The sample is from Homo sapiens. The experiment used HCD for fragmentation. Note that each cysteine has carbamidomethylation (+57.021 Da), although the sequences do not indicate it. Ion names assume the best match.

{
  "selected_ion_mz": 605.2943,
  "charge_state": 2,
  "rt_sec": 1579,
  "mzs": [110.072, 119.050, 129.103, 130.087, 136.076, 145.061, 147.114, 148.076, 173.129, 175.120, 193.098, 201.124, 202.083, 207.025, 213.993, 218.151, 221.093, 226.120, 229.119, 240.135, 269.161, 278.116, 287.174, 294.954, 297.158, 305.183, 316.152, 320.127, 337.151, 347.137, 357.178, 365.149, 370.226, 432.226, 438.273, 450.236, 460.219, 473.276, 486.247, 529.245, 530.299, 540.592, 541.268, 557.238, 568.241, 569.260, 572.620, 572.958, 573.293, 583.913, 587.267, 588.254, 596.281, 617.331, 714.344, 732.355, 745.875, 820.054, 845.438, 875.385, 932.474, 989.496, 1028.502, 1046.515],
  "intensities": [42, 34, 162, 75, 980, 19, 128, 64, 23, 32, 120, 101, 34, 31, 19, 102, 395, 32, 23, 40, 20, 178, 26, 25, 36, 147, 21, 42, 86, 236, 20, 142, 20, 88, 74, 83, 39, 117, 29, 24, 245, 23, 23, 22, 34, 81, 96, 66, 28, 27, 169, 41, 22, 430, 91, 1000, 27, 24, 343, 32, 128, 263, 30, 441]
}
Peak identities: 147.114 -> y1; 218.151 -> y2; 305.183 -> y3; 473.276 -> y5; 530.299 -> y6; 617.331 -> y7; 732.355 -> y8; 845.438 -> y9; 932.474 -> y10; 989.496 -> y11; 1046.515 -> y12; 221.093 -> b2; 278.116 -> b3; 365.149 -> b4; 129.103 -> y1-18; 130.087 -> y1-17; 201.124 -> y2-17; 287.174 -> y3-18; 714.344 -> y8-18; 486.247 -> y11-18(2+); 1028.502 -> y12-18; 347.137 -> b4-18; 460.219 -> b5-18; 193.098 -> a2; 337.151 -> a4; 596.281 -> p-18(2+); 145.061 -> GS internal; 202.083 -> GGS internal; 226.120 -> GPA internal; 229.119 -> ID internal; 316.152 -> SID internal; 136.076 -> Y immonium
Shortlist:
- YGGSIDSGPASAK	firm, 99%
Chemical formula: C51H80N14O20
Calculated mass: 1208.5673 Da
Precursor error: +5.5 ppm
From protein: Disintegrin and metalloproteinase domain-containing protein 21 (ADAM21, Q9UKJ8)
Position in protein: 667-679
Observed mass: 1208.574 Da